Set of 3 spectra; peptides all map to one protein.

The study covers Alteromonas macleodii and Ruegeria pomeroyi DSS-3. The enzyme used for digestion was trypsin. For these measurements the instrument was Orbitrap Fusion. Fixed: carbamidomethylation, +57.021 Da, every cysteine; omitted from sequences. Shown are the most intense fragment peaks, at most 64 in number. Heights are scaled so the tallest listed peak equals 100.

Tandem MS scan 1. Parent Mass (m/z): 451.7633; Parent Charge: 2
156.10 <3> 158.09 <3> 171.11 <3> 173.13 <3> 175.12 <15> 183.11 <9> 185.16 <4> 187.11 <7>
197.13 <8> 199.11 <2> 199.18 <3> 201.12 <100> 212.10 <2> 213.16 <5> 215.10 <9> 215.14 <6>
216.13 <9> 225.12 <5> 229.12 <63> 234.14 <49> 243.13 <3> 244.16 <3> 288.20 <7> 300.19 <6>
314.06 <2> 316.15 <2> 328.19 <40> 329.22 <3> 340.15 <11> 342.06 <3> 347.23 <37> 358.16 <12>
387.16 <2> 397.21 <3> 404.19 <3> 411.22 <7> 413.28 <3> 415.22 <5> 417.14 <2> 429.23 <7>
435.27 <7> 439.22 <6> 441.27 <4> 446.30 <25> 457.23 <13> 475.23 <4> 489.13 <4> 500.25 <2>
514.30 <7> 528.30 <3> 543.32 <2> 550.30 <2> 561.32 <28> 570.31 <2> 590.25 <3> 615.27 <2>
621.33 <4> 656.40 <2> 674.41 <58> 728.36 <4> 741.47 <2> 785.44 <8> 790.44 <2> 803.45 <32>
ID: VEIDVLSK
Estimated confidence: high
Runners-up: none found
Fragment annotation: 201.12 is a2+ | 229.12 is b2+ | 674.41 is y6+ | 234.14 is y2+ | 328.19 is internal IDV | 347.23 is y3+ | 803.45 is y7+ | 561.32 is y5+ | 446.30 is y4+ | 457.23 is b4+ | 358.16 is internal EID | 340.15 is internal EID-H2O | 216.13 is y2-H2O+ | 215.10 is internal DV | 785.44 is y7-H2O+ | 429.23 is a4+ | 187.11 is internal DV-CO | 300.19 is internal VLS | 439.22 is b4-H2O+ | 215.14 is y4-NH3++ | 225.12 is internal EI-H2O | 415.22 is internal DVLS | 213.16 is internal VL | 185.16 is internal VL-CO | 441.27 is internal IDVL | 243.13 is internal EI | 329.22 is y3-H2O+ | 656.40 is y6-H2O+ | 543.32 is y5-H2O+

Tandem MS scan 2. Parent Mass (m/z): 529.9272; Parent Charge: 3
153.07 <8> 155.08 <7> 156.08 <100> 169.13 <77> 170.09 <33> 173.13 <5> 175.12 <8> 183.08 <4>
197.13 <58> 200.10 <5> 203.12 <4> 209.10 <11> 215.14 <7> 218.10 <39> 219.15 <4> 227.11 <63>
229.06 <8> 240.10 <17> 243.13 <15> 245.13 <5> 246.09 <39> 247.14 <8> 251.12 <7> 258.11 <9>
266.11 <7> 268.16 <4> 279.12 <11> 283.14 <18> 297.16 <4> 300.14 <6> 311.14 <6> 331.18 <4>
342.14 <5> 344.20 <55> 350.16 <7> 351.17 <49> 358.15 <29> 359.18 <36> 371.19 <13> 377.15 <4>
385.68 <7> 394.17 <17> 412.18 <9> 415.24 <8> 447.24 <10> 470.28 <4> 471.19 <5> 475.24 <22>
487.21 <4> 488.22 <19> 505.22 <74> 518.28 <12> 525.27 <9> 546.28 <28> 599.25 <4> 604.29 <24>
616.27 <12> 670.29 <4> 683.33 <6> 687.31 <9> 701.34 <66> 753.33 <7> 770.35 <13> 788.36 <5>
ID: NMLEQATVPVFMAH
Estimated confidence: high
Runners-up: none found
Fragment annotation: 156.08 is y1+ | 169.13 is internal VP-CO | 505.22 is y4+ | 701.34 is y6+ | 227.11 is y2+ | 197.13 is internal VP | 344.20 is internal PVF | 351.17 is y6++ | 246.09 is b2+ | 218.10 is a2+ | 359.18 is b3+ | 358.15 is y3+ | 546.28 is internal PVFMA | 604.29 is y5+ | 475.24 is internal PVFM | 488.22 is b4+ | 240.10 is internal EQ-H2O | 243.13 is internal LE | 371.19 is internal LEQ | 770.35 is b7-H2O+ | 616.27 is b5+ | 209.10 is y2-H2O+ | 279.12 is internal FM | 258.11 is internal EQ | 687.31 is b6+ | 247.14 is internal VF | 229.06 is b2-NH3+ | 215.14 is internal LE-CO | 350.16 is internal FMA | 251.12 is internal FM-CO | 342.14 is b3-NH3+ | 200.10 is internal QA | 245.13 is internal ML | 471.19 is b4-NH3+ | 788.36 is b7+ | 219.15 is internal VF-CO | 331.18 is a3+ | 670.29 is b6-NH3+ | 599.25 is b5-NH3+ | 487.21 is y4-H2O+

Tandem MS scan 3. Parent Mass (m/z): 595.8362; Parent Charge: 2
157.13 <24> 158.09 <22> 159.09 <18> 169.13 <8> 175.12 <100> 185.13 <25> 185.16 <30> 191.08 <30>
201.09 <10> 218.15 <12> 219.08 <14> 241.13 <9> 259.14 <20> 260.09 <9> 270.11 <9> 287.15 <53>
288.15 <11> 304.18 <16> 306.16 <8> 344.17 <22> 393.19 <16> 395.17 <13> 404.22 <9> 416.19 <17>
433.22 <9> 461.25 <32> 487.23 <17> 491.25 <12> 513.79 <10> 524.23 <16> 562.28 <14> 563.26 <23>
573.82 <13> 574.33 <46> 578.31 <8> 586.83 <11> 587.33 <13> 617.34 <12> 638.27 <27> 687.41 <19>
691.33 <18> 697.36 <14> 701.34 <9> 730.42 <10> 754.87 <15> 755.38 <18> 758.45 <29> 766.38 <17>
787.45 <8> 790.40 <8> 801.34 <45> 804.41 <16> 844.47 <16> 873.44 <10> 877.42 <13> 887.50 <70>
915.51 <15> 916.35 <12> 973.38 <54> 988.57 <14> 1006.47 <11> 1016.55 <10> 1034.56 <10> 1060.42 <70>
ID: FREAILGGATR
Estimated confidence: high
Runners-up: none found
Fragment annotation: 175.12 is y1+ | 887.50 is y9+ | 287.15 is b2-NH3+ | 574.33 is y6+ | 461.25 is y5+ | 758.45 is y8+ | 185.13 is internal AI | 157.13 is internal AI-CO | 158.09 is y1-NH3+ | 259.14 is y2-NH3+ | 687.41 is y7+ | 416.19 is b3-NH3+ | 487.23 is b4-NH3+ | 304.18 is b2+ | 844.47 is b8+ | 915.51 is b9+ | 587.33 is precursor-NH3++ | 617.34 is b5+ | 586.83 is precursor-H2O++ | 1016.55 is b10+ | 730.42 is b6+ | 513.79 is y10-NH3++ | 201.09 is internal EA | 433.22 is b3+ | 787.45 is b7+

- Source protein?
  Universal stress protein family protein (SPO3527, Q5LMN6, Ruegeria pomeroyi).

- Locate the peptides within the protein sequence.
  VEIDVLSK (217-224), FREAILGGATR (255-265), NMLEQATVPVFMAH (266-279).

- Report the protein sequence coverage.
  That is 33 of 279 residues, so 12%.